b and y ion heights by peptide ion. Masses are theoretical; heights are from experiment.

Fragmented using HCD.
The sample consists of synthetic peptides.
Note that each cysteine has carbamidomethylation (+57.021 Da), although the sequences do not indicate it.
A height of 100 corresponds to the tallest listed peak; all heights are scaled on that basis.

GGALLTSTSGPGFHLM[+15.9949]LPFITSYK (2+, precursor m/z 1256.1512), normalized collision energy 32
-----
147.113 [16] (y1)
186.087 [32] (b3)
299.171 [76] (b4)
310.176 [33] (y2)
397.208 [49] (y3)
412.255 [26] (b5)
498.256 [87] (y4)
513.303 [19] (b6)
600.335 [8] (b7)
611.340 [23] (y5)
701.383 [6] (b8)
758.408 [7] (y6)
788.415 [4] (b9)
833.937 [7] (y14^2+)
845.436 [3] (b10)
855.461 [100] (y7)
862.447 [10] (y15^2+)
905.963 [7] (y16^2+)
950.985 [2] (b19^2+)
956.487 [9] (y17^2+)
968.545 [28] (y8)
999.511 [2] (b12)
1000.003 [7] (y18^2+)
1007.527 [2] (b20^2+)
1050.527 [10] (y19^2+)
1101.567 [2] (b22^2+)
1107.069 [5] (y20^2+)
1115.581 [12] (y9)
1146.579 [3] (b13)
1163.611 [4] (y21^2+)
1227.641 [2] (y23^2+)
1228.665 [13] (y10)
1283.638 [15] (b14)
1365.724 [13] (y11)
1396.722 [13] (b15)
1512.792 [2] (y12)
1543.757 [10] (b16)
1569.813 [2] (y13)
1656.841 [12] (b17)
1666.866 [12] (y14)
1723.888 [9] (y15)
1810.920 [9] (y16)
1900.963 [2] (b19)
1998.999 [4] (y18)
-----

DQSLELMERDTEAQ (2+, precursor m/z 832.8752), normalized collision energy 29
-----
147.076 [100] (y1)
218.114 [58] (y2)
244.093 [75] (b2)
331.125 [40] (b3)
347.156 [3] (y3)
444.209 [8] (b4)
448.204 [2] (y4)
573.251 [19] (b5)
609.277 [6] (b10^2+)
659.801 [2] (b11^2+)
686.336 [12] (b6)
719.332 [22] (y6)
724.322 [3] (b12^2+)
848.374 [34] (y7)
946.419 [5] (b8)
979.415 [57] (y8)
1092.499 [54] (y9)
1102.520 [6] (b9)
1217.547 [13] (b10)
1221.542 [47] (y10)
1318.594 [6] (b11)
1334.626 [9] (y11)
1421.658 [18] (y12)
1447.637 [13] (b12)
1518.674 [6] (b13)
-----

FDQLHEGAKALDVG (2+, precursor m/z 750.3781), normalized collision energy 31
-----
175.108 [15] (y2)
263.103 [16] (b2)
290.135 [3] (y3)
391.161 [51] (b3)
403.219 [4] (y4)
474.256 [2] (y5)
498.759 [12] (y10^2+)
504.245 [11] (b4)
513.754 [13] (b9^2+)
549.272 [36] (b10^2+)
555.301 [3] (y11^2+)
602.351 [8] (y6)
605.814 [35] (b11^2+)
619.330 [10] (y12^2+)
641.304 [24] (b5)
663.328 [100] (b12^2+)
673.388 [2] (y7)
676.844 [8] (y13^2+)
712.862 [36] (b13^2+)
730.409 [17] (y8)
770.347 [24] (b6)
827.368 [8] (b7)
859.452 [15] (y9)
898.405 [28] (b8)
996.511 [30] (y10)
1026.500 [14] (b9)
1097.537 [10] (b10)
1109.595 [6] (y11)
1210.621 [9] (b11)
1325.648 [7] (b12)
-----

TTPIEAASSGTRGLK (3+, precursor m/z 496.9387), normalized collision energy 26
-----
147.113 [2] (y1)
203.103 [15] (b2)
438.749 [2] (y9^2+)
474.267 [3] (y10^2+)
538.788 [20] (y11^2+)
595.330 [9] (y12^2+)
643.857 [100] (y13^2+)
694.381 [2] (y14^2+)
718.421 [2] (y7)
805.453 [4] (y8)
876.490 [3] (y9)
947.527 [3] (y10)
1076.569 [4] (y11)
-----

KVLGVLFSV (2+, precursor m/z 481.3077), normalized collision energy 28
-----
118.086 [36] (y1)
205.118 [100] (y2)
228.171 [3] (b2)
305.718 [1] (b6^2+)
341.255 [11] (b3)
352.187 [12] (y3)
379.252 [2] (b7^2+)
398.276 [2] (b4)
422.768 [4] (b8^2+)
465.271 [6] (y4)
497.345 [45] (b5)
610.429 [68] (b6)
734.445 [2] (y7)
757.497 [68] (b7)
844.529 [31] (b8)
-----

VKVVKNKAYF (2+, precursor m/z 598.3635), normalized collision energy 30
-----
166.086 [26] (y1)
228.171 [77] (b2)
327.239 [57] (b3)
329.150 [41] (y2)
484.782 [35] (y8^2+)
515.824 [46] (b9^2+)
548.829 [65] (y9^2+)
642.325 [31] (y5)
770.420 [45] (y6)
796.540 [17] (b7)
867.577 [19] (b8)
869.488 [57] (y7)
968.556 [100] (y8)
-----

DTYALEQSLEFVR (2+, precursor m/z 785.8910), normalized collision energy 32
-----
175.119 [37] (y1)
217.082 [21] (b2)
274.187 [13] (y2)
380.145 [59] (b3)
421.256 [33] (y3)
439.740 [1] (y7^2+)
451.182 [65] (b4)
550.298 [29] (y4)
564.266 [11] (b5)
663.382 [20] (y5)
693.309 [5] (b6)
750.414 [51] (y6)
878.473 [65] (y7)
908.400 [1] (b8)
1007.516 [100] (y8)
1120.600 [69] (y9)
1191.637 [40] (y10)
1354.700 [5] (y11)
-----

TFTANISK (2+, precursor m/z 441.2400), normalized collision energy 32
-----
147.113 [11] (y1)
234.145 [25] (y2)
249.123 [23] (b2)
347.229 [13] (y3)
350.171 [2] (b3)
461.272 [17] (y4)
532.309 [25] (y5)
633.357 [100] (y6)
780.425 [9] (y7)
-----

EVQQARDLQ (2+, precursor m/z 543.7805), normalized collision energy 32
-----
147.076 [54] (y1)
229.118 [24] (b2)
531.289 [28] (y4)
602.326 [79] (y5)
712.374 [18] (b6)
730.384 [100] (y6)
827.401 [23] (b7)
858.443 [89] (y7)
-----

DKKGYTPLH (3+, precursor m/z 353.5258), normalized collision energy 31
-----
156.077 [100] (y1)
183.610 [12] (y3^2+)
234.134 [3] (y4^2+)
244.129 [3] (b2)
269.161 [18] (y2)
315.666 [5] (y5^2+)
347.182 [1] (b6^2+)
366.214 [40] (y3)
372.224 [1] (b3)
395.708 [1] (b7^2+)
408.224 [3] (y7^2+)
429.246 [4] (b4)
467.261 [8] (y4)
472.272 [2] (y8^2+)
592.309 [2] (b5)
687.346 [1] (y6)
693.357 [2] (b6)
-----